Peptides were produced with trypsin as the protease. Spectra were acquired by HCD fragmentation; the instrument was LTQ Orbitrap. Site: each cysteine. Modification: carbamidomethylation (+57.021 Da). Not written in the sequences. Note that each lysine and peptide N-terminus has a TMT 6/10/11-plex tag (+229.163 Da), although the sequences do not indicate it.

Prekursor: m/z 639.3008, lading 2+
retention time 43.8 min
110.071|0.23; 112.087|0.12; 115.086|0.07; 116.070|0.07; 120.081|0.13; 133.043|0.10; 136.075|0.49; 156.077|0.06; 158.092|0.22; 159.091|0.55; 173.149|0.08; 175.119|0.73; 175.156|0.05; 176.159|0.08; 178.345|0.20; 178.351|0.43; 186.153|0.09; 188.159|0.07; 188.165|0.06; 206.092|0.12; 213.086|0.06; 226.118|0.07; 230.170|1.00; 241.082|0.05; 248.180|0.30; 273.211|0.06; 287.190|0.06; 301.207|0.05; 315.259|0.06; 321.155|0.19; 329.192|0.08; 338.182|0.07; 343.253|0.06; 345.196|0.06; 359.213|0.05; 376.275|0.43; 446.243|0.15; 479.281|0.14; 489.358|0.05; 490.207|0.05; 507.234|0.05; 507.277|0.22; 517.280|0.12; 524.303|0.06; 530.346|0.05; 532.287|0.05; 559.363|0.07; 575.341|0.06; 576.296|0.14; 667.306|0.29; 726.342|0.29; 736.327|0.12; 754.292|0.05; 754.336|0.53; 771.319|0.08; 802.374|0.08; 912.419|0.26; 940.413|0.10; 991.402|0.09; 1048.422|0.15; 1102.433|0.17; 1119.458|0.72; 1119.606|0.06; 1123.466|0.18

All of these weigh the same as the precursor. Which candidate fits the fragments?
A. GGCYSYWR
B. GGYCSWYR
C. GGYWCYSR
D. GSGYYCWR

The answer is GGYCSWYR, option B. Matched b and y ions by option: 5 for A, 9 for B, 5 for C and 3 for D.

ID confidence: confident
Fragment annotation:
  112.087 imm R-NH3
  133.043 imm C(cam)
  136.075 imm Y
  158.092 y1-NH3
  159.091 imm W
  175.119 y1
  230.170 tag ion
  287.190 b1
  321.155 y2-NH3
  338.182 y2
  479.281 a3
  507.234 y3-NH3
  507.277 b3
  667.306 b4
  726.342 a5
  736.327 b5-H2O
  754.292 y5-NH3
  754.336 b5
  771.319 y5
  912.419 a6
  940.413 b6
  991.402 y7